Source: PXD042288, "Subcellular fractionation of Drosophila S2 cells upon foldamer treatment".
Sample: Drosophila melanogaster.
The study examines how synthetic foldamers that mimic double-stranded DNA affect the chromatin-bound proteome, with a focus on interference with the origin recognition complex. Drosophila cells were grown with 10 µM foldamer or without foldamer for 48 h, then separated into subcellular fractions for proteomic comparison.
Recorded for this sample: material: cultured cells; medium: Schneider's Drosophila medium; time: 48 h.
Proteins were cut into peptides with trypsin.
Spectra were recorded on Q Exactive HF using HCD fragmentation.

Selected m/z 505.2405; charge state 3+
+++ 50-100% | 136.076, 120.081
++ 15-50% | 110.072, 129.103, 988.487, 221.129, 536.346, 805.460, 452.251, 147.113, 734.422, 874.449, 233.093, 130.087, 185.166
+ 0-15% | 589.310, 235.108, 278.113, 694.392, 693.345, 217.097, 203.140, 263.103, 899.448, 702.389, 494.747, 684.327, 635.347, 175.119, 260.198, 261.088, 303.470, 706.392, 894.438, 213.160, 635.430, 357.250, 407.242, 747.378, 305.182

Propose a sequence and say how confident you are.
YNTFNGDLHFGTK (0.99)

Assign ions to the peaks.
imm. Y (136.08); imm. F (120.08); imm. H (110.07); y1-H2O+ (129.10); y9+ (988.49); y4+ (452.25); y1+ (147.11); y8+ (874.45); y1-NH3+ (130.09); y5+ (589.31); b2+ (278.11); y6+ (702.39); y9++ (494.75); b2-NH3+ (261.09); y3+ (305.18)

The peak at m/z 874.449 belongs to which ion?
m/z 874.449 is labelled y8+, which refers to the last 8 residues (GDLHFGTK), charge 1+.

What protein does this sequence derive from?
Gp150, isoform D (Gp150, Q8MLT4), residues 470 to 482 (shared; other genes: 1).